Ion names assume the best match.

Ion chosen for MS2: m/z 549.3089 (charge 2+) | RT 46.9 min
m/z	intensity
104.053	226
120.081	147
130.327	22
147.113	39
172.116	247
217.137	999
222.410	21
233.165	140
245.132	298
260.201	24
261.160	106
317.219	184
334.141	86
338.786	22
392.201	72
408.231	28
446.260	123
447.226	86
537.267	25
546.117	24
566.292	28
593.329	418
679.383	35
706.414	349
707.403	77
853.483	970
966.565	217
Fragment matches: 147.113 = y1 +K | 260.201 = y2 +L | 317.219 = y3 +G | 446.260 = y4 +E | 593.329 = y5 +F | 706.414 = y6 +I | 853.483 = y7 +F | 966.565 = y8 +L | 245.132 = b2 +ML | 392.201 = b3 +F | 217.137 = a2 | 233.165 = internal-LF-CO | 261.160 = internal-LF | 334.141 = internal-FEG | 408.231 = internal-FIF | 447.226 = internal-IFEG | 537.267 = internal-FIFE | 104.053 = immonium M | 120.081 = immonium F
Candidates, best first:
1. MLFIFEGLK	high, 99%
Error: +3.8 ppm; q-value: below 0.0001; Source protein: Lipoprotein (Celly_2103, F0REE9); Species: Cellulophaga lytica; Observed mass: 1096.603 Da; Order taken from the database: none

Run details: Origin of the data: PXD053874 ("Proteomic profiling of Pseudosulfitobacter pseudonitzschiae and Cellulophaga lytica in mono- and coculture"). Organisms in this study: Cellulophaga lytica and Pseudosulfitobacter pseudonitzschiae. Conditions of this sample: material: cells from agar colonies; medium: RMAR agar (1.2% agar). The enzyme used for digestion was trypsin. Measured on Orbitrap Exploris 480 (HCD).